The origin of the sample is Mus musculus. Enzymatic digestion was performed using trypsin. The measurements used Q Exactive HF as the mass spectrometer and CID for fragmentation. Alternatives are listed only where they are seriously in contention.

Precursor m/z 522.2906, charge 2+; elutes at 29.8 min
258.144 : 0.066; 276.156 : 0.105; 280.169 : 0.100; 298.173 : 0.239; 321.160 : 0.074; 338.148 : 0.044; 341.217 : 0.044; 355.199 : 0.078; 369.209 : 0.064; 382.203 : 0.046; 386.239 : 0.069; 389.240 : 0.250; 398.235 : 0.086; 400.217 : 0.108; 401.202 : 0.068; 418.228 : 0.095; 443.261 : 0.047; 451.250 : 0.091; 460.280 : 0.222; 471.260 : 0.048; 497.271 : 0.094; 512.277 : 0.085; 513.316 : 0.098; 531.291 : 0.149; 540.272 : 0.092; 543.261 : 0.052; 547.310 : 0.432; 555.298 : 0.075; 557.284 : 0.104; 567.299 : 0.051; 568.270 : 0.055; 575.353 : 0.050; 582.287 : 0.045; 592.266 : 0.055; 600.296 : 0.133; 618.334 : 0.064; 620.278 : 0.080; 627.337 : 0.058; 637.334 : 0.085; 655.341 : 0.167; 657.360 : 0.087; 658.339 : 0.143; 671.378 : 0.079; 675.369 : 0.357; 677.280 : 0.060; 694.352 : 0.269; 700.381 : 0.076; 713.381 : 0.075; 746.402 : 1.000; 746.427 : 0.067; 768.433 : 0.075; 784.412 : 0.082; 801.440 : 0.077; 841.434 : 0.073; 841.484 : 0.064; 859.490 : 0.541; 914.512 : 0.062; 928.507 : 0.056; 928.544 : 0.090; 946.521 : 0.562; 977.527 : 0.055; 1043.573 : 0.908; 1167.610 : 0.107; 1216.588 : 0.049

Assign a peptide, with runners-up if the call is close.
PSLAQSALEK
Probability: 99%

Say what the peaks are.
y2 at 276.156; y3 at 389.240; y4 at 460.280; y5 at 547.310; y6 at 675.369; y7 at 746.402; y8 at 859.490; y9 at 946.521; b3 at 298.173; b4 at 369.209; b5 at 497.271; b7 at 655.341; b8 at 768.433; y2-18 at 258.144; y6-18 at 657.360; y6-17 at 658.339; y8-18 at 841.484; y9-18 at 928.507; b3-18 at 280.169; b7-18 at 637.334; a4 at 341.217; parent at 1043.573; internal SLAQ at 400.217; internal SALE at 401.202

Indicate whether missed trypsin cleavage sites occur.
Zero.

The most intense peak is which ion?
The peak at m/z 746.402 is assigned to y7, which represents the last 7 residues (AQSALEK), charge 1+.

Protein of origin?
von Willebrand factor A domain-containing protein 8 (Vwa8, Q8CC88), residues 690 to 699.

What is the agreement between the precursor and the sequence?
The expected m/z is 522.2902, making the error +0.7 ppm.